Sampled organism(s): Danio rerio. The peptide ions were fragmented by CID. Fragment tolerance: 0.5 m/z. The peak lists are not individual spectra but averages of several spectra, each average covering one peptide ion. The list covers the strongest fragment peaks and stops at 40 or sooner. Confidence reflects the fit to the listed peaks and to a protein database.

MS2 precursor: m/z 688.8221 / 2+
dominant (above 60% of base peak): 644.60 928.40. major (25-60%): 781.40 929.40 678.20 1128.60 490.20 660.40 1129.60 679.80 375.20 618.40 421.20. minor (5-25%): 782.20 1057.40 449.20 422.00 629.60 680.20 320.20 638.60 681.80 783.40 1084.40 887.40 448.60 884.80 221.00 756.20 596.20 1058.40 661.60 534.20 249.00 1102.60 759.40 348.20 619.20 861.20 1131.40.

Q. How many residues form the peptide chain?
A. Residues: 11.

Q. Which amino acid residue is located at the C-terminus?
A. That is lysine (K).

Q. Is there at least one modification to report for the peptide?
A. No modifications to list.

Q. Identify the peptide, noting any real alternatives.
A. TFAEFYQDVEK (confidence 99%)

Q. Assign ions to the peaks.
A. a2 221.00, b2 249.00, b3 320.20, y3 375.20, a4 421.20, b4 449.20, y4 490.20, b5 596.20, y5 618.40, precursor-H2O++ 679.80, b6 759.40, y6 781.40, b7 887.40, y7 928.40, y8 1057.40, y8 isotope 1058.40, b9-NH3 1084.40, y9 1128.60, y9 isotope 1129.60

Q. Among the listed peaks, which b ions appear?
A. b2, b3, b4, b5, b6 and b7.

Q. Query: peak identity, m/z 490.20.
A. The signal at m/z 490.20 is annotated y4: the last 4 residues (DVEK), charge 1+.